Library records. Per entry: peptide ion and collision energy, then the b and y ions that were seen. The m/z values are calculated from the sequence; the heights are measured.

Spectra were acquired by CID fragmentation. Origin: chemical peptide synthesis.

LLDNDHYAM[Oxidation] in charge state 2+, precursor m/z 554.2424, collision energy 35
166.053; 10 = y1
227.175; 21 = b2
237.090; 5 = y2
342.202; 6 = b3
400.154; 4 = y3
441.158; 3 = y7++
456.245; 3 = b4
471.719; 9 = b8++
497.700; 14 = y8++
537.213; 9 = y4
571.272; 3 = b5
652.240; 4 = y5
708.331; 4 = b6
766.282; 13 = y6
871.394; 8 = b7
881.309; 100 = y7
942.432; 32 = b8
994.393; 7 = y8

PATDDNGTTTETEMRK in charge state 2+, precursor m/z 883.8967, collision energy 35
270.145; 10 = b3
303.214; 10 = y2
385.172; 43 = b4
434.254; 15 = y3
500.199; 58 = b5
548.769; 2 = y9++
563.297; 14 = y4
577.280; 4 = y10++
614.242; 13 = b6
634.301; 20 = y11++
664.345; 64 = y5
671.263; 1 = b7
691.814; 33 = y12++
749.328; 13 = y13++
772.311; 7 = b8
793.387; 27 = y6
799.852; 87 = y14++
810.844; 62 = b15++
835.370; 40 = y15++
873.358; 3 = b9
894.435; 28 = y7
974.406; 3 = b10
995.483; 70 = y8
1096.530; 27 = y9
1103.449; 15 = b11
1153.552; 64 = y10
1267.595; 100 = y11
1333.539; 10 = b13
1382.622; 48 = y12
1464.579; 4 = b14
1497.649; 11 = y13
1598.696; 12 = y14
1620.681; 1 = b15
1669.733; 1 = y15

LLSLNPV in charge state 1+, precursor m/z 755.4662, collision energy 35
215.139; 3 = y2
314.207; 4 = b3
329.182; 13 = y3
427.292; 2 = b4
442.266; 3 = y4
529.298; 8 = y5
541.334; 100 = b5
638.387; 13 = b6
642.382; 2 = y6

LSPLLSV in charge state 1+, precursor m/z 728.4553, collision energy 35
298.176; 3 = b3
318.202; 2 = y3
411.260; 18 = b4
524.344; 67 = b5
528.339; 100 = y5
611.376; 42 = b6
615.371; 2 = y6

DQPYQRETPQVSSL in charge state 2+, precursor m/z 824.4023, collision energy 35
244.093; 1 = b2
306.166; 3 = y3
405.234; 2 = y4
622.289; 9 = b10++
630.346; 73 = y6
632.267; 3 = b5
654.333; 2 = y11++
671.823; 60 = b11++
702.859; 100 = y12++
715.339; 25 = b12++
731.393; 9 = y7
758.855; 13 = b13++
766.889; 4 = y13++
788.369; 6 = b6
860.436; 2 = y8
917.411; 9 = b7
1016.537; 7 = y9
1018.459; 95 = b8
1144.596; 4 = y10
1243.570; 10 = b10
1342.639; 14 = b11
1404.712; 11 = y12

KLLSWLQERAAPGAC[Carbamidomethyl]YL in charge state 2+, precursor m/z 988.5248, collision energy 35
455.196; 2 = y3
628.382; 3 = b5
680.307; 72 = y6
697.401; 1 = b12++
725.912; 2 = b13++
741.466; 4 = b6
751.344; 6 = y7
761.430; 6 = b14++
841.446; 14 = b15++
869.524; 3 = b7
922.977; 23 = b16++
924.477; 2 = y16++
978.483; 5 = y9
998.567; 2 = b8
1107.525; 6 = y10
1154.668; 5 = b9
1225.705; 8 = b10
1235.584; 11 = y11
1296.742; 100 = b11
1348.668; 9 = y12
1393.795; 2 = b12
1450.817; 1 = b13
1521.854; 5 = b14
1534.747; 4 = y13
1621.779; 6 = y14
1734.863; 2 = y15

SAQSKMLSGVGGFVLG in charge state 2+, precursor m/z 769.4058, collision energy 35
287.135; 1 = b3
288.192; 4 = y3
374.167; 3 = b4
417.213; 2 = b8++
435.260; 2 = y4
492.282; 6 = y5
495.258; 1 = b10++
502.262; 7 = b5
523.769; 2 = b11++
549.303; 28 = y6
552.279; 4 = b12++
582.826; 5 = y12++
625.814; 21 = b13++
626.342; 16 = y13++
633.302; 9 = b6
648.372; 9 = y7
675.348; 64 = b14++
690.371; 17 = y14++
705.393; 28 = y8
725.890; 25 = y15++
731.890; 90 = b15++
746.387; 62 = b7
792.425; 28 = y9
833.419; 22 = b8
890.440; 4 = b9
905.509; 8 = y10
989.508; 100 = b10
1036.550; 8 = y11
1046.530; 9 = b11
1103.551; 4 = b12
1164.645; 3 = y12
1250.620; 10 = b13
1251.677; 8 = y13
1349.688; 9 = b14